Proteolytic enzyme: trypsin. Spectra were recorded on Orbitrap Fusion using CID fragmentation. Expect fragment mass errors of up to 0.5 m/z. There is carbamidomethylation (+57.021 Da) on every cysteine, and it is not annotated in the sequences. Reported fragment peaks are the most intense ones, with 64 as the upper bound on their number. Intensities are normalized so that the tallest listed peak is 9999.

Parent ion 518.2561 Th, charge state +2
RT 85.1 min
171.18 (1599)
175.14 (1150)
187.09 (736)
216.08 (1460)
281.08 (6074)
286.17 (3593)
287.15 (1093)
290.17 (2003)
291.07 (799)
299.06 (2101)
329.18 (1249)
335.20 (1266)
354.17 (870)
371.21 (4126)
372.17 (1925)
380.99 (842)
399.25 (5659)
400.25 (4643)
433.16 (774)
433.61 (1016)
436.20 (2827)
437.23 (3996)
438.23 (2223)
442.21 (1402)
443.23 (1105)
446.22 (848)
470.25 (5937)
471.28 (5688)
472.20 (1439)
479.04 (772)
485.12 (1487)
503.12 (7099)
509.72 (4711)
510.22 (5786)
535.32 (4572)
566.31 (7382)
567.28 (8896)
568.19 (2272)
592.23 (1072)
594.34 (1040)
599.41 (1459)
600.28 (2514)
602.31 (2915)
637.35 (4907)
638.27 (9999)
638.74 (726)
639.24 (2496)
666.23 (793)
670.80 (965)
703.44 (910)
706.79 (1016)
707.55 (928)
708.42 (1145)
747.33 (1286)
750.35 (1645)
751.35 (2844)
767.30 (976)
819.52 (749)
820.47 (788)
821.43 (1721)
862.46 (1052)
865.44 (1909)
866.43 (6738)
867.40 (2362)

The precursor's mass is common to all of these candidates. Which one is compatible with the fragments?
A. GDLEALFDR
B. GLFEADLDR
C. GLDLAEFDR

C: GLDLAEFDR. The number of matched b and y ions is 6 for A, 5 for B and 13 for C.

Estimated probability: 99%
Peaks accounted for: 175.14 y1, 290.17 y2, 437.23 y3, 566.31 y4, 637.35 y5, 750.35 y6, 865.44 y7, 433.16 y7^2, 171.18 b2, 286.17 b3, 399.25 b4, 470.25 b5, 599.41 b6, 510.22 p-NH3^2